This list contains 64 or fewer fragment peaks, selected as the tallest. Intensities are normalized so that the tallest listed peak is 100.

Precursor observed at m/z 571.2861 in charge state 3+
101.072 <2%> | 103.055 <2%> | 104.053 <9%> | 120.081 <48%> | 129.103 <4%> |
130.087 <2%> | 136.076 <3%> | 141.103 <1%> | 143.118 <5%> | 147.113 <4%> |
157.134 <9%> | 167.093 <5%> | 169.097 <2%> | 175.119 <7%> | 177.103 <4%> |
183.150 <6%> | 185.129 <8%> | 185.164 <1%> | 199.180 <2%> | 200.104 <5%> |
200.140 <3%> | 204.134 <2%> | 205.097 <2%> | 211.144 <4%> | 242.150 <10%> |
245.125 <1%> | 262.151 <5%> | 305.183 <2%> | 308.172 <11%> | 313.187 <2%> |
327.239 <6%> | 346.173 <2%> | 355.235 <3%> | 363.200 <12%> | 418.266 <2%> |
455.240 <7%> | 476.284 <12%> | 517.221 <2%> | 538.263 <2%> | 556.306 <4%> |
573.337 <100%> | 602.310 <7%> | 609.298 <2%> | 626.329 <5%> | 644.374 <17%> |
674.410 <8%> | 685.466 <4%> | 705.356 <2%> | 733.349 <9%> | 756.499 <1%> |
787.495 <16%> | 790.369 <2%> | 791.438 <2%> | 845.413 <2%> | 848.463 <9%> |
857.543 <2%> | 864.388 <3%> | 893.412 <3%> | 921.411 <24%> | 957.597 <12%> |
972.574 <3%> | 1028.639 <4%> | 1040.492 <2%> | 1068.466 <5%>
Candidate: LH(+57.02)FFMMGFAPLTSR
Posterior probability: 50%
Lower-ranked matches: (+57.02)-LHFFMMGFAPLTSR (25%)
Observed mass: 1710.836 Da
Interpreted peaks for the first candidate: y1 at 175.119, y2 at 262.151, y3 at 363.200, y4 at 476.284, y5 at 573.337, y6 at 644.374, y7 at 791.438, y8 at 848.463, b2 at 308.172, b3 at 455.240, b4 at 602.310, b5 at 733.349, b6 at 864.388, b7 at 921.411, y2-NH3 at 245.125, y3-NH3 at 346.173, y5-NH3 at 556.306, a5 at 705.356, a7 at 893.412, internal AP-CO at 141.103, internal AP at 169.097, internal GF-CO at 177.103, internal PL-CO at 183.150, internal GF at 205.097, internal PL at 211.144, M immonium at 104.053, F immonium at 120.081

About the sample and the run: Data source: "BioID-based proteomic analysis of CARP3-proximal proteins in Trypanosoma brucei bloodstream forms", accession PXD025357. Material from Trypanosoma brucei was analysed. Recorded for this sample: material: cells; time: bloodstream form. The protease here was trypsin. Instrument | Q Exactive. The peak lists were processed by MaxQuant, which moves fragments of known charge to their 1+ m/z.